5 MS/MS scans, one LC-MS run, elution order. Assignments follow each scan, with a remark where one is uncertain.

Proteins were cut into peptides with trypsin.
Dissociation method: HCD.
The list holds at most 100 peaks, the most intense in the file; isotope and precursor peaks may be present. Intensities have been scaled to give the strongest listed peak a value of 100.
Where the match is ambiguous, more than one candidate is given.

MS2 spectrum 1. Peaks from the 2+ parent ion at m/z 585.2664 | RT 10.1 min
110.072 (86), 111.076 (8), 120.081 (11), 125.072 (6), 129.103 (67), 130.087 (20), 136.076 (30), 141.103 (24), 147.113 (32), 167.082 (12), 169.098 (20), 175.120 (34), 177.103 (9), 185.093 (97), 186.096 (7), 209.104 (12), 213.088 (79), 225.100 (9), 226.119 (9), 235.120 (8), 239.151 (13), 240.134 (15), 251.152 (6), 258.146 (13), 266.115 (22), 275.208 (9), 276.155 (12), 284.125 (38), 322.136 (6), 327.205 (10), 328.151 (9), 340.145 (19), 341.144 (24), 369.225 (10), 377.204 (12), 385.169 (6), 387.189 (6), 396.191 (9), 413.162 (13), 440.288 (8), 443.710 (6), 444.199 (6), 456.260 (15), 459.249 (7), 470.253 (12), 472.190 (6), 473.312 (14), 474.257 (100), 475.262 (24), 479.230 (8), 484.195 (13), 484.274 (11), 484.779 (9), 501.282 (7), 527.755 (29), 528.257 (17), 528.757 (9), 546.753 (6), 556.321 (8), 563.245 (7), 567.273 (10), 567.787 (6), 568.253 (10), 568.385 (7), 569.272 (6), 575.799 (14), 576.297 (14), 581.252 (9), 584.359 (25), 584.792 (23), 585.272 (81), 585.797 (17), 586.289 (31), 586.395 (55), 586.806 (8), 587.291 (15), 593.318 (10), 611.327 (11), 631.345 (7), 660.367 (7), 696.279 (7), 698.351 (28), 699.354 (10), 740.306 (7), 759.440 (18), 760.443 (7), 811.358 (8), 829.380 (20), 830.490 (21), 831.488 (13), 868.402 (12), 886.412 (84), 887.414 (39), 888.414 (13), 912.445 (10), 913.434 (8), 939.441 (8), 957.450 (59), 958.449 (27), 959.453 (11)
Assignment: DPAGMSHPTEK
Estimated confidence: secure, 99%
Next best: none close
Precursor error: -0.0 ppm | Bonds covered: 9 of 10 | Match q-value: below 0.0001
What each peak is: 110.072: H immonium | 111.076: H immonium isotope | 129.103: y1-18 | 130.087: y1-17 | 141.103: int(PA-28) | 147.113: y1 | 169.098: int(PA) | 185.093: a2 | 186.096: a2 isotope | 213.088: b2 | 225.100: int(SH) | 226.119: int(PAG) | 235.120: int(HP) | 258.146: y2-18 | 266.115: b3-18 | 276.155: y2 | 284.125: b3 | 328.151: int(PTE) | 341.144: b4 | 377.204: y3 | 413.162: int(GMSH) | 443.710: y8^2+ | 472.190: b5 | 474.257: y4 | 475.262: y4 isotope | 479.230: y9^2+ | 527.755: y10^2+ | 528.257: y10^2+ isotope | 528.757: y10^2+ 2nd isotope | 581.252: int(PAGMSH) | 585.272: parent^2+ | 696.279: b7 | 698.351: y6 | 699.354: y6 isotope | 868.402: y8-18 | 886.412: y8 | 887.414: y8 isotope | 888.414: y8 2nd isotope | 939.441: y9-18 | 957.450: y9 | 958.449: y9 isotope | 959.453: y9 2nd isotope

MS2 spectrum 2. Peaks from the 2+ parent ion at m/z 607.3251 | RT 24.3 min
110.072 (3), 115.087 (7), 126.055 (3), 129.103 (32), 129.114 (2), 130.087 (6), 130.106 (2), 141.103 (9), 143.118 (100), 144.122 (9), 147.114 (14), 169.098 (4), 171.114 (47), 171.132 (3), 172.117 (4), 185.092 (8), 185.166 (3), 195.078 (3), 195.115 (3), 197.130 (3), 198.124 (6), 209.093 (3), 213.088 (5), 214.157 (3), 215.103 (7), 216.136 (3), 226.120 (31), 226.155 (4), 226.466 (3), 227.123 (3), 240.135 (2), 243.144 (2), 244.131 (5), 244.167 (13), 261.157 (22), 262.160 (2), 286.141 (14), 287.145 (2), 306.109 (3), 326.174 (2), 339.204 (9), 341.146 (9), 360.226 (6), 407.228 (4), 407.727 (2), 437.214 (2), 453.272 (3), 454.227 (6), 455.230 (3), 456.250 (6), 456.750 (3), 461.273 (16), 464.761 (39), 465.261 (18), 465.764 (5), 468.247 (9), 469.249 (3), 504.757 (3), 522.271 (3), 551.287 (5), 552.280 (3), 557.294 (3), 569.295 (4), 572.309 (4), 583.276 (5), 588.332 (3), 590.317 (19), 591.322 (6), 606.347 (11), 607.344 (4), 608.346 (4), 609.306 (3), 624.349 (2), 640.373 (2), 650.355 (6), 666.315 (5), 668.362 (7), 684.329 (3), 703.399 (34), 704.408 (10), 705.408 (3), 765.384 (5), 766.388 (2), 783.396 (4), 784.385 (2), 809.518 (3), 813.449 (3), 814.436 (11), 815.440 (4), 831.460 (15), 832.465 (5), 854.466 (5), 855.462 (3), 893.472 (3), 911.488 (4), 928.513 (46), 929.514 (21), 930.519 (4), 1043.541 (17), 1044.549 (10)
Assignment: AVDPQLETVNK
Estimated confidence: secure, 99%
Next best: none close
Precursor error: +0.5 ppm | Bonds covered: 9 of 10 | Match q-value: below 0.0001
What each peak is: 129.103: y1-18 | 130.087: y1-17 | 130.106: y1-18 isotope | 143.118: a2 | 144.122: a2 isotope | 147.114: y1 | 171.114: b2 | 172.117: b2 isotope | 185.092: int(DP-28) | 198.124: int(PQ-28) | 213.088: int(DP) | 215.103: int(VD) | 226.120: int(PQ) | 227.123: int(PQ) isotope | 244.131: y2-17 | 261.157: y2 | 262.160: y2 isotope | 286.141: b3 | 287.145: b3 isotope | 339.204: int(PQL) | 341.146: int(DPQ) | 360.226: y3 | 407.228: y7-18^2+ | 407.727: y7-18^2+ isotope | 456.250: y8-17^2+ | 456.750: y8-17^2+ isotope | 461.273: y4 | 464.761: y8^2+ | 465.261: y8^2+ isotope | 465.764: y8^2+ 2nd isotope | 468.247: int(PQLE) | 469.249: int(PQLE) isotope | 522.271: y9^2+ | 569.295: int(PQLET) | 572.309: y5-18 | 590.317: y5 | 591.322: y5 isotope | 668.362: int(PQLETV) | 703.399: y6 | 704.408: y6 isotope | 705.408: y6 2nd isotope | 813.449: y7-18 | 814.436: y7-17 | 815.440: y7-17 isotope | 831.460: y7 | 832.465: y7 isotope | 911.488: y8-17 | 928.513: y8 | 929.514: y8 isotope | 930.519: y8 2nd isotope | 1043.541: y9 | 1044.549: y9 isotope

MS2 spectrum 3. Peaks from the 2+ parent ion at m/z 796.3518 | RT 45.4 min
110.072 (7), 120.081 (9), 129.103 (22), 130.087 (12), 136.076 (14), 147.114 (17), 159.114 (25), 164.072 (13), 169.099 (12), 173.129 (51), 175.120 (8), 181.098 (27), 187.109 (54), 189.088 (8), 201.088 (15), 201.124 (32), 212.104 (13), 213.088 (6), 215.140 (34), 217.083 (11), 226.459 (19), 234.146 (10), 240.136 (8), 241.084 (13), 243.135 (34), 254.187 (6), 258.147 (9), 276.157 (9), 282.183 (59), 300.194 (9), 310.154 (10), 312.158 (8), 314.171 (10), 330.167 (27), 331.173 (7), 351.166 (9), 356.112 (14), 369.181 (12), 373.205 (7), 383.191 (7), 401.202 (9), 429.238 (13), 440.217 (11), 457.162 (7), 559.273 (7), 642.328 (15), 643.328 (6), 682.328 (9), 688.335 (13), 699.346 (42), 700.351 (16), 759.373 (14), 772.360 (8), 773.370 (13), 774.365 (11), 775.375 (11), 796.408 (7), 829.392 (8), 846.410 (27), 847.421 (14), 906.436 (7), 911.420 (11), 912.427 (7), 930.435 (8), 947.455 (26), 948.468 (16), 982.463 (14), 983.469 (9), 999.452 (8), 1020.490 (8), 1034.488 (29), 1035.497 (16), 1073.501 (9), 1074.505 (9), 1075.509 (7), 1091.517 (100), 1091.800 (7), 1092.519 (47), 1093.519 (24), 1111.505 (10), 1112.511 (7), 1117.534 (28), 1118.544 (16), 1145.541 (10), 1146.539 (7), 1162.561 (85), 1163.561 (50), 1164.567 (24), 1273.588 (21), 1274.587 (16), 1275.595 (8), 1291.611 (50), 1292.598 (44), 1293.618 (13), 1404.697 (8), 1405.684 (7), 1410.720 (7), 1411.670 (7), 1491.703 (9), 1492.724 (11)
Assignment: EEDTPNFAGSFYSK
Estimated confidence: probable, 90%
Next best: none close
Precursor error: +3.3 ppm | Bonds covered: 7 of 13 | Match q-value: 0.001
What each peak is: 120.081: F immonium | 129.103: y1-18 | 130.087: y1-17 | 136.076: Y immonium | 147.114: y1 | 234.146: y2 | 241.084: b2-18 | 356.112: b3-18 | 457.162: b4-18 | 559.273: y10^2+ | 688.335: y6 | 759.373: y7 | 906.436: y8 | 1020.490: y9 | 1117.534: y10 | 1118.544: y10 isotope

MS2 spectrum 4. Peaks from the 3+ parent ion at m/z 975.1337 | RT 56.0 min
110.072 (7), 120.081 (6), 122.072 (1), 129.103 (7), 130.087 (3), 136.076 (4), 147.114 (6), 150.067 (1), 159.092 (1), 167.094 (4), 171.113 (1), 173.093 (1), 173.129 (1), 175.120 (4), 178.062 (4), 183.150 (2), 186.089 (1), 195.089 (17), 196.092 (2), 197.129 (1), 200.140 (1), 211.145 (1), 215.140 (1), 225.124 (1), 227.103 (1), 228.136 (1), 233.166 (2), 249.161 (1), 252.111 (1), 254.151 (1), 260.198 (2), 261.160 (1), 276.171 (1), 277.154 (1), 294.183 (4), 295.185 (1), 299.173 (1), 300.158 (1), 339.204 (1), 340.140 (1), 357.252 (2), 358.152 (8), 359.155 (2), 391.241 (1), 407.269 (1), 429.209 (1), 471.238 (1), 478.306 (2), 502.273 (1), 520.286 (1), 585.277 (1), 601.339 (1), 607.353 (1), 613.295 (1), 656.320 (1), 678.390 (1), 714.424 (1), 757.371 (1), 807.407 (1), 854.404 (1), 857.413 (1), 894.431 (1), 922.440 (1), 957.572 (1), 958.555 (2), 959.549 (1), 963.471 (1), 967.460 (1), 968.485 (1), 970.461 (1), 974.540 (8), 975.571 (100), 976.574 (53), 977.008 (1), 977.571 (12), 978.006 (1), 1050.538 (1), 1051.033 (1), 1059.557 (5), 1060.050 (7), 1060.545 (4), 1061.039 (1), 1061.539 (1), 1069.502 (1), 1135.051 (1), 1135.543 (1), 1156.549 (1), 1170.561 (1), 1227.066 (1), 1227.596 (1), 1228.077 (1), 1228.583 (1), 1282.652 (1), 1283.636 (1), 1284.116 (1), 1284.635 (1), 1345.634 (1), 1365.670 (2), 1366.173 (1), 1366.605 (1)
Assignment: TFRPYISASTSAPSLSTSFDGVYSPER
Estimated confidence: favoured, 75%
Next best: none of these, outside chance, 25%
What each peak is: 120.081: F immonium | 136.076: Y immonium | 175.120: y1 | 502.273: b4 | 807.407: y7 | 922.440: y8 | 1069.502: y9 | 1156.549: y10 | 1282.652: b12

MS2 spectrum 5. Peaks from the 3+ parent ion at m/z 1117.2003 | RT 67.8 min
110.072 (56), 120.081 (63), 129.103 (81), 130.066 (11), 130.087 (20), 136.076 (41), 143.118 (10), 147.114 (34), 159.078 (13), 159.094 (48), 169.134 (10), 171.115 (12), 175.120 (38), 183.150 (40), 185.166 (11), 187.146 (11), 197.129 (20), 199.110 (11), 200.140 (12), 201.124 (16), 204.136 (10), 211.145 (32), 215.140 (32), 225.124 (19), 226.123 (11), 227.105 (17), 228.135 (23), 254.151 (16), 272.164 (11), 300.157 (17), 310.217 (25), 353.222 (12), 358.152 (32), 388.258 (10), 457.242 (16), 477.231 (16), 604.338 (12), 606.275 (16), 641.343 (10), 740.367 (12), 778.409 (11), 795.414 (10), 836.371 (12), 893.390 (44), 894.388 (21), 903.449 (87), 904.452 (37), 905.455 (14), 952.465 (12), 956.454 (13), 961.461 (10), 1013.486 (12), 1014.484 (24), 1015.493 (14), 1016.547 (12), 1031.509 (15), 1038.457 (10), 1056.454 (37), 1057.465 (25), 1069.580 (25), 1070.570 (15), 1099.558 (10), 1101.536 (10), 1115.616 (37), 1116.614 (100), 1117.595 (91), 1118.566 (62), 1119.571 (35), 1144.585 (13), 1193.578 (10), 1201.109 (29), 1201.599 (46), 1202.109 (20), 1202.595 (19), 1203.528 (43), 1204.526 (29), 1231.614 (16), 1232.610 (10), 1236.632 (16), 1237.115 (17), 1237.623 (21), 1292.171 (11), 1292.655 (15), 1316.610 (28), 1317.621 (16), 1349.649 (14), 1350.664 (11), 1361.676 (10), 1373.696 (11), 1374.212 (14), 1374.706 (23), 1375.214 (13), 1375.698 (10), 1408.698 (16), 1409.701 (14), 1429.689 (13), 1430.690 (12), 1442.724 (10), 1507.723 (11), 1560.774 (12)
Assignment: SALNAVDDGHAGLQGLGGDATLLFYGTEEGSEGK
Estimated confidence: probable, 90%
Next best: none close
Precursor error: +1.3 ppm | Bonds covered: 14 of 33 | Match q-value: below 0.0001
What each peak is: 110.072: H immonium | 120.081: F immonium | 129.103: y1-18 | 130.087: y1-17 | 136.076: Y immonium | 147.114: y1 | 159.078: b2 | 204.136: y2 | 228.135: int(GLG) | 254.151: b3-18 | 272.164: b3 | 457.242: b5 | 477.231: y5 | 606.275: y6 | 836.371: y8 | 893.390: y9 | 894.388: y9 isotope | 1038.457: y10-18 | 1056.454: y10 | 1057.465: y10 isotope | 1203.528: y11 | 1204.526: y11 isotope | 1316.610: y12 | 1317.621: y12 isotope | 1349.649: b14 | 1350.664: b14 isotope | 1429.689: y13 | 1430.690: y13 isotope